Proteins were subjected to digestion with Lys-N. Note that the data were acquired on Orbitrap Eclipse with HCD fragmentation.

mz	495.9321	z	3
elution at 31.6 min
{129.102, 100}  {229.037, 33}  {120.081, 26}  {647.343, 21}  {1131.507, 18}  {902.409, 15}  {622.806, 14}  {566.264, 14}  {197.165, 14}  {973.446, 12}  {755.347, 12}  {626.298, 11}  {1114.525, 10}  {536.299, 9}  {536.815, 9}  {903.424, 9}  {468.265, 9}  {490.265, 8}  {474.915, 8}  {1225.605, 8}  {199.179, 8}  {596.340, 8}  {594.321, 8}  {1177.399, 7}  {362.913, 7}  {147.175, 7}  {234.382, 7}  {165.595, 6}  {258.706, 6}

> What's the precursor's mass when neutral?
1484.774 Da = 3 × (m/z − 1.00728).

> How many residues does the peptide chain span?
It contains 13 residues.

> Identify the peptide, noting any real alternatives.
KIISAAFEERHNA
Match confidence: 0.99

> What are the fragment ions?
- imm. F, 120.081
- parent-NH3^3, 490.265
- y(10)^2, 566.264
- y(11)^2, 622.806
- y(5), 626.298
- y(6), 755.347
- y(7), 902.409
- y(8), 973.446
- y(10), 1131.507

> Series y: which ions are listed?
y5, y6, y7, y8, y10 and y11.

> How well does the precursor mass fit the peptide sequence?
That is an error of +0.6 ppm, since the calculated m/z is 495.9318.

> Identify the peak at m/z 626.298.
m/z 626.298 is assigned as y(5), that is, the last 5 residues (ERHNA), charge 1+.

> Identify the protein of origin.
Vacuolar protein sorting-associated protein 33A (VPS33A, Q96AX1), residues 316 to 328.